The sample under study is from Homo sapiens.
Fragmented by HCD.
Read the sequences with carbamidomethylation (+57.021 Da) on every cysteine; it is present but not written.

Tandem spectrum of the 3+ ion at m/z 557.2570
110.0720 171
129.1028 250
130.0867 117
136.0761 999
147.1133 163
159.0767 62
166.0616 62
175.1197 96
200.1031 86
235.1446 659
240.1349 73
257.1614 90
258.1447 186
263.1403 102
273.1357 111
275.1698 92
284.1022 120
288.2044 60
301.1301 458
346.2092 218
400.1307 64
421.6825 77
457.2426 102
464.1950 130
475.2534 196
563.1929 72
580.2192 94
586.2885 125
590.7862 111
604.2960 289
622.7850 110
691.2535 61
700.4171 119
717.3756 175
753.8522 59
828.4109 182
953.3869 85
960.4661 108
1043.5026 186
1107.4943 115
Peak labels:
y1: 147.1133
y2: 275.1698
y3: 346.2092
y4: 475.2534
y5: 604.2960
y6: 717.3756
y8: 960.4661
y9: 1107.4943
y10 2+: 622.7850
b2: 263.1403
b7: 953.3869
y1-H2O: 129.1028
y1-NH3: 130.0867
y2-H2O: 257.1614
y2-NH3: 258.1447
y4-H2O: 457.2426
y5-H2O: 586.2885
y7-NH3: 828.4109
y9-CH4SO: 1043.5026
y10-CH4SO 2+: 590.7862
a2: 235.1446
AQ internal: 200.1031
YH-CO internal: 273.1357
YH internal: 301.1301
HM(+15.99)D internal: 400.1307
YYH internal: 464.1950
YHM(+15.99)D internal: 563.1929
H immonium: 110.0720
Y immonium: 136.0761
Possible identities:
1. VYYHM(+15.99)DQLEEAQK [0.99]
Modifications: oxidation on M5
Molecular formula: C73H108N18O25S
From protein: Interferon-induced protein with tetratricopeptide repeats 5 (IFIT5, Q13325)
Residues: 103-115
Measured neutral mass: 1668.749 Da
Residues whose order the peaks leave open: V1-Y2, D6-Q7